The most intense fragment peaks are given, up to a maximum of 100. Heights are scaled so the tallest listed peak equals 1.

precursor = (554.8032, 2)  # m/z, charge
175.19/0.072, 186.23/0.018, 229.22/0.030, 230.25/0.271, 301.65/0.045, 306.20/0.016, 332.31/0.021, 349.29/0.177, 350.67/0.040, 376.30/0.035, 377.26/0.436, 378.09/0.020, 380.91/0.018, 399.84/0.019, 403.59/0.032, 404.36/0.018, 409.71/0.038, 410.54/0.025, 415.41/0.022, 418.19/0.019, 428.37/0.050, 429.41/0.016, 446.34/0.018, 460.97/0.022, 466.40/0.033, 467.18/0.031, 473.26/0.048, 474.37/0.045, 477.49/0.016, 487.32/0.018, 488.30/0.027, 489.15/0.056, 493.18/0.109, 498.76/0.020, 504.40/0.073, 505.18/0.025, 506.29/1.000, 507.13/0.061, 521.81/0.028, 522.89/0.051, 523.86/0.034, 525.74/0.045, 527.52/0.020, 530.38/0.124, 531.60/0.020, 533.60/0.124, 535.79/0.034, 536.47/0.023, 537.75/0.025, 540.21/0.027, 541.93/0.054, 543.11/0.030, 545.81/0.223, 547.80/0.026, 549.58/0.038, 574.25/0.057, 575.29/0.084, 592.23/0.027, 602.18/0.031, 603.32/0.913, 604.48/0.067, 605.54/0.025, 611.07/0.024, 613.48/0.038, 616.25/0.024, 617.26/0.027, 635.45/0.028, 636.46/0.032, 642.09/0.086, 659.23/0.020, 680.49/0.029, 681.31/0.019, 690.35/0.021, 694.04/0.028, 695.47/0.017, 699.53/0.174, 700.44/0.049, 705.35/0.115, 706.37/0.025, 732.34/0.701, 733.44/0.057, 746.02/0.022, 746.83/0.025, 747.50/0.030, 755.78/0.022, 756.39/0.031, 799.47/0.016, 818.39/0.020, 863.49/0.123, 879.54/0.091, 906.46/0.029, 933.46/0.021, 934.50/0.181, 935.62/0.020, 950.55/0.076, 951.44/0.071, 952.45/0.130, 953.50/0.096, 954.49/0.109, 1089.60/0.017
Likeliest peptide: [TMT6plex]-FPEPYAR - firm, 99%
Modifications: a TMT 6/10/11-plex tag on the N-terminus; Chemical formula: C50[13C]4H78N11[15N]O13; Monoisotopic mass: 1107.5916 Da; Intensity explained: 55%; Bond coverage: 5 of 6; Precursor neutral mass: 1107.592 Da; Order taken from the database: P2-E3
Ion assignments: 175.19 is y1; 229.22 is y2-NH3; 349.29 is a1; 377.26 is b1; 378.09 is b1 isotope; 446.34 is a2; 488.30 is y4-H2O; 506.29 is y4; 507.13 is y4 isotope; 545.81 is parent-H2O^2+; 575.29 is a3; 603.32 is b3; 604.48 is b3 isotope; 617.26 is y5-H2O; 700.44 is b4; 732.34 is y6; 733.44 is y6 isotope; 863.49 is b5; 906.46 is a6; 934.50 is b6; 935.62 is b6 isotope

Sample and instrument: The analysed material came from Paratrimastix pyriformis. Conditions of this sample: material: cells; tmt channels: differential centrifugation subcellular fractions (LOPIT). Cleaved with trypsin. The fragmentation method was CID, and the measurements were made on Orbitrap Fusion. Low-resolution MS/MS; allow 0.5 m/z on fragment masses.